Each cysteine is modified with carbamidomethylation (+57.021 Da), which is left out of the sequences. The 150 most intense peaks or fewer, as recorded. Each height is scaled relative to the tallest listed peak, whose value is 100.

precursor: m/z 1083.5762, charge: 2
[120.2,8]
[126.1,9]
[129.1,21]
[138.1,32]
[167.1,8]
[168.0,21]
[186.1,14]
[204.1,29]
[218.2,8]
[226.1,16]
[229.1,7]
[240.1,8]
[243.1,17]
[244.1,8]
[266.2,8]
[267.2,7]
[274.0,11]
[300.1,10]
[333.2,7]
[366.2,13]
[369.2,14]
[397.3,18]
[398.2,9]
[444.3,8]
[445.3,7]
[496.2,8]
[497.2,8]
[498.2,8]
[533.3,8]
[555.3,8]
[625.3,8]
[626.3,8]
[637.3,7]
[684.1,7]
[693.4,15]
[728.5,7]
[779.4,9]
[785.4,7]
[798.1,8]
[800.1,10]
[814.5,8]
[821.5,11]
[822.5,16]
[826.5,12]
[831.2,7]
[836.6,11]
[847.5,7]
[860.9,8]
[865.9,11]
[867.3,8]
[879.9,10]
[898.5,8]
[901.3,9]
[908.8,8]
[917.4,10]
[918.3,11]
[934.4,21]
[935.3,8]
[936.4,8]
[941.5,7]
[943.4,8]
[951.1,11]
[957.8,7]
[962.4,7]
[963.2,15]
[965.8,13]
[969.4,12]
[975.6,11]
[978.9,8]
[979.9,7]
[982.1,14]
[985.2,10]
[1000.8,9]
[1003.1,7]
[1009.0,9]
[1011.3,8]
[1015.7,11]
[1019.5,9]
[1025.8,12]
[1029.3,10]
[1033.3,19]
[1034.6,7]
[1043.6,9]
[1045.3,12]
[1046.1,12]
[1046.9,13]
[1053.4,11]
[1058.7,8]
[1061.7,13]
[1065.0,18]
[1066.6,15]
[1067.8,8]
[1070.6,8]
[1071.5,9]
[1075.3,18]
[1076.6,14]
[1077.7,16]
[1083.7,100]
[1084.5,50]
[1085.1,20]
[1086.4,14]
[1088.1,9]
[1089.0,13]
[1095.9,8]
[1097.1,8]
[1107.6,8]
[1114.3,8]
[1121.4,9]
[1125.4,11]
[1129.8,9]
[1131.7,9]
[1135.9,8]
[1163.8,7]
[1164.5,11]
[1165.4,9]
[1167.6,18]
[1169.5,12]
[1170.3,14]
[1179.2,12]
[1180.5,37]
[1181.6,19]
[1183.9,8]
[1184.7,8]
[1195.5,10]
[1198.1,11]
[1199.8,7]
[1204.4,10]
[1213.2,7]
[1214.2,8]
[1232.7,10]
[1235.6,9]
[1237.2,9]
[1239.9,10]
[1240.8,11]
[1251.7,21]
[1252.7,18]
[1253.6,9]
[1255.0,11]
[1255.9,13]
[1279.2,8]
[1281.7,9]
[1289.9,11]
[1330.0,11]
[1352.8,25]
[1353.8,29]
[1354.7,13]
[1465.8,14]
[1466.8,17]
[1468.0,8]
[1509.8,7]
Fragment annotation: Imm-F (120.2) | b2-NH3 (226.1) | b2 (243.1) | b3 (300.1) | b5-H2O (497.2) | y11^2 (626.3) | b6-NH3 (684.1) | y6 (693.4) | b7 (814.5) | y7 (821.5) | y14^2 (826.5) | y8-NH3 (917.4) | y8 (934.4) | y8 iso1 (935.3) | y9 (1033.3) | y10 (1180.5) | y10 iso1 (1181.6) | b11 (1232.7) | y11 (1251.7) | y11 iso1 (1252.7) | y12 (1352.8) | y13 (1465.8)
Possible identities:
  NQGNTWLTAFVLKTFAQAR [0.99]
Modified residues: none
Molecular formula: C99H152N28O27
Order not fixed by the main ion series: N1-Q2, N4-T5, T14-R19

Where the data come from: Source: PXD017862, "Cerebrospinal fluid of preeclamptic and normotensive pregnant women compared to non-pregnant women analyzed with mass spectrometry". Organism of origin: Homo sapiens. Protein digestion was performed with trypsin. Spectra were recorded on Orbitrap Fusion Lumos using HCD fragmentation. MS2 resolution: low (0.5 m/z tolerance).